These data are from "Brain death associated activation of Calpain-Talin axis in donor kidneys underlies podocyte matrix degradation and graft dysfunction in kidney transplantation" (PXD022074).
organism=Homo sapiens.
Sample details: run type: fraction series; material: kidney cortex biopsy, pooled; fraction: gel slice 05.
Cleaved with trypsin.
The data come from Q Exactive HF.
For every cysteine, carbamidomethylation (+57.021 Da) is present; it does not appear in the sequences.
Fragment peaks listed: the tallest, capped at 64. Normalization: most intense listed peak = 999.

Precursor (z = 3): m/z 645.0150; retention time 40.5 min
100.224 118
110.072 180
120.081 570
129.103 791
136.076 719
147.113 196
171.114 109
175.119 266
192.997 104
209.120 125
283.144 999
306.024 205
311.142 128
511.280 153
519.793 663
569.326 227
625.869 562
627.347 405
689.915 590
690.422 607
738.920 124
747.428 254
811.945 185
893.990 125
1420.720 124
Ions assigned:
y1 +R: 175.119
y9++: 519.793
y10++ +V: 569.326
y11++ +I: 625.869
y12++ +K: 689.915
y13++ +D: 747.428
y14++ +E: 811.945
b2 +FY: 311.142
y9-NH3++: 511.280
y13-NH3++: 738.920
a2: 283.144
int. IG: 171.114
immonium F: 120.081
immonium Y: 136.076
y12++ iso1: 690.422
Best candidate: FYEDKIVPIGQPSQRR
Estimated confidence: 90%
Monoisotopic mass: 1932.0217 Da
Error: +0.7 ppm
Matched intensity: 72%
Backbone bonds with an ion: 7 of 15
Source protein: Tensin-1 (TNS1, Q9HBL0)
Location: 274-289
Precursor neutral mass: 1932.023 Da